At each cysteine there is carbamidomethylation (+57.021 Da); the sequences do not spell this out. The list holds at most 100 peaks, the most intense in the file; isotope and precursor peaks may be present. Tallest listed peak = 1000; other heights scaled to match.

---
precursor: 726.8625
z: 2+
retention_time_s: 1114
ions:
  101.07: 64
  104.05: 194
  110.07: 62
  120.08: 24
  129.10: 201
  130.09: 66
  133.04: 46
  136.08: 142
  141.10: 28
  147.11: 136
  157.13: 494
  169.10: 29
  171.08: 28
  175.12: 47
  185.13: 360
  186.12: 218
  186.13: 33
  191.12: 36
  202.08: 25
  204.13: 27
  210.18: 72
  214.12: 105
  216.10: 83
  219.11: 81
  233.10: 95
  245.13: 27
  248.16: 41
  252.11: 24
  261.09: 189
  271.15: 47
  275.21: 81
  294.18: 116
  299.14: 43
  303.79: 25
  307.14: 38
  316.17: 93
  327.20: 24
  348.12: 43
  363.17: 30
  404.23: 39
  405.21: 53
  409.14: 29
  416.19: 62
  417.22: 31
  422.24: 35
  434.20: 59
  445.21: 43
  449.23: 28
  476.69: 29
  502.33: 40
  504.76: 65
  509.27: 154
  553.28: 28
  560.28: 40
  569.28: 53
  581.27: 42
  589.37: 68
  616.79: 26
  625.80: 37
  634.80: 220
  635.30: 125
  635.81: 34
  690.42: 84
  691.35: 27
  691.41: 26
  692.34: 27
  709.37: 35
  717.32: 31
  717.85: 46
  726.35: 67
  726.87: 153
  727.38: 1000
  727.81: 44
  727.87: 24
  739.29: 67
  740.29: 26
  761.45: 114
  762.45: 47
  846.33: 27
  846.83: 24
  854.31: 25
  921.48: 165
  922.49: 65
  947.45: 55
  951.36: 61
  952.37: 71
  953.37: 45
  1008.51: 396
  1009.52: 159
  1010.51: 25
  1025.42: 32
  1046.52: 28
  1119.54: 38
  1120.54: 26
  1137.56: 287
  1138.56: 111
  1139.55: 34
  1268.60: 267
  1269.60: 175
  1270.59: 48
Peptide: AIMESCATSNLKK (very high)
PTMs: only the fixed ones
Calculated monoisotopic mass: 1451.7112 Da
Error: -0.5 ppm
Share of listed intensity explained: 56%
Order taken from the database: N10-L11
Identified fragments:
104.05,imm. M
129.10,y1-H2O
130.09,y1-NH3
133.04,imm. C(cam)
147.11,y1
157.13,a2
185.13,b2
186.13,b2 M+1
202.08,int. SN
233.10,int. ME-CO
245.13,int. IM
261.09,int. ME
275.21,y2
316.17,b3
348.12,int. MES
417.22,a4
445.21,b4
502.33,y4
504.76,y9++
560.28,y10-H2O++
569.28,y10++
589.37,y5
625.80,y11-H2O++
634.80,y11++
635.30,y11++ M+1
635.81,y11++ M+2
690.42,y6
691.35,y12++
726.87,prec++
761.45,y7
762.45,y7 M+1
921.48,y8
922.49,y8 M+1
1008.51,y9
1009.52,y9 M+1
1119.54,y10-H2O
1137.56,y10
1138.56,y10 M+1
1139.55,y10 M+2
1268.60,y11
1269.60,y11 M+1

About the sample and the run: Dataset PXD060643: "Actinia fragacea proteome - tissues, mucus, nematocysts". Species sampled: Actinia fragacea. Conditions of this sample: extract: SDT buffer protein extract, trypsin digest. Digestion protease: trypsin. Precursors were fragmented using HCD; instrument: Q Exactive HF.